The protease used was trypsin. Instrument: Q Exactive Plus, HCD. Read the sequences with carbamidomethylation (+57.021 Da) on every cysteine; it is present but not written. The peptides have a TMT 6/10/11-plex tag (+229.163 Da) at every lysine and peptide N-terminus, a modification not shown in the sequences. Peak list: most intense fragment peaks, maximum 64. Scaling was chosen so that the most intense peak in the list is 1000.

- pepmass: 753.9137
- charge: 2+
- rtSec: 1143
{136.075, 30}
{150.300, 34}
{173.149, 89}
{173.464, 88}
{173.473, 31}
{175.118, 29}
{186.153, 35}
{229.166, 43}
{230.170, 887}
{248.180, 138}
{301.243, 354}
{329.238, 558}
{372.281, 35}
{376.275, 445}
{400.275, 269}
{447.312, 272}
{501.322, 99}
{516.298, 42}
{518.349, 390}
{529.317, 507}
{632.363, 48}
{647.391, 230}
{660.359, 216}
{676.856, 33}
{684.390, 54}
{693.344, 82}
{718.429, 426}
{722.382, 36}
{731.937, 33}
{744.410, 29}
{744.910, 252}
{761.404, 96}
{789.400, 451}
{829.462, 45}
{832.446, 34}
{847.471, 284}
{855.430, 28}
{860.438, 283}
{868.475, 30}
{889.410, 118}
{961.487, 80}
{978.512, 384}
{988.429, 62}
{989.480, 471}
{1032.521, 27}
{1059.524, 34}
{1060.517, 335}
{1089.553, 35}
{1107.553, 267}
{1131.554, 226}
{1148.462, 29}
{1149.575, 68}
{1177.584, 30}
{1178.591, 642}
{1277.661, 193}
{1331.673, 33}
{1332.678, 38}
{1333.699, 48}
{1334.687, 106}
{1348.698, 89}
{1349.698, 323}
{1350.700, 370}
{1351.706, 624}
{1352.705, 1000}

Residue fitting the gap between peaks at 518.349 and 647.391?
The interval measures 129.042 and matches glutamate (E), residue mass 129.043.

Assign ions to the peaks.
376.275 y1, 447.312 y2, 518.349 y3, 647.391 y4, 718.429 y5, 847.471 y6, 978.512 y7, 1107.553 y8, 1178.591 y9, 329.238 b1, 400.275 b2, 529.317 b3, 660.359 b4, 789.400 b5, 860.438 b6, 989.480 b7, 1060.517 b8, 1131.554 b9, 829.462 y6-H2O, 961.487 y7-NH3, 1089.553 y8-H2O, 301.243 a1, 372.281 a2, 501.322 a3, 632.363 a4, 761.404 a5, 832.446 a6, 1032.521 a8, 744.910 parent-H2O++, 230.170 tag ion

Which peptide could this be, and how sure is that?
VAEMEAEAAK (0.99)

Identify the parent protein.
Putative poly(A) binding protein (CTHT_0046100, G0S9J4, Chaetomium thermophilum), residues 40 to 49.

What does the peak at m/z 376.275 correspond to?
The signal at m/z 376.275 is annotated y1: the last residue (K), charge 1+.

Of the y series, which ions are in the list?
y1, y2, y3, y4, y5, y6, y7, y8 and y9.

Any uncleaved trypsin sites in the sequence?
Missed sites: 0.